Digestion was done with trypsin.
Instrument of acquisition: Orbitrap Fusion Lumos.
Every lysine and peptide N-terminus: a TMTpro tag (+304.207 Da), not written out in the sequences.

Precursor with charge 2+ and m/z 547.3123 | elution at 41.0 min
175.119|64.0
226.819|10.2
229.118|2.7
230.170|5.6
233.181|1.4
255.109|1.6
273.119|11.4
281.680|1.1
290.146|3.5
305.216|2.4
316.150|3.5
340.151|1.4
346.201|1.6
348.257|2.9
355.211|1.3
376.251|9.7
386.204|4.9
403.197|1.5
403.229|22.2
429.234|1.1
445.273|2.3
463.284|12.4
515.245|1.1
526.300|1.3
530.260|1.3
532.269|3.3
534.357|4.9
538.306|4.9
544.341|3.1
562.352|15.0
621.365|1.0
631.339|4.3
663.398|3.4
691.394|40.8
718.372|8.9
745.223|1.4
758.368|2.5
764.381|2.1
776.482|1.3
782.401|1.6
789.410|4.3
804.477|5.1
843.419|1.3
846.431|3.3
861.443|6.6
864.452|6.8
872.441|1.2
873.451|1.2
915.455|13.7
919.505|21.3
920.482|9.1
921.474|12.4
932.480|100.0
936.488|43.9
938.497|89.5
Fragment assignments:
175.119	y1
290.146	y2
403.229	y3
532.269	y4
631.339	y5
718.372	y6
376.251	b1
463.284	b2
562.352	b3
691.394	b4
804.477	b5
919.505	b6
273.119	y2-NH3
386.204	y3-NH3
515.245	y4-NH3
445.273	b2-H2O
544.341	b3-H2O
348.257	a1
534.357	a3
663.398	a4
776.482	a5
538.306	p-H2O^2
229.118	internal VE
316.150	internal SVE
429.234	internal SVEI
305.216	intact tag
Top candidate: ASVEIDR
How sure: confident
Modified residues: only the fixed ones
Elemental formula: C40[13C]7H81N11[15N]2O16
Calculated mass: 1092.6100 Da
Error: +0.1 ppm
Share of listed intensity explained: 44%
Cleavages seen: 6 of 6
Residues whose order the peaks leave open: none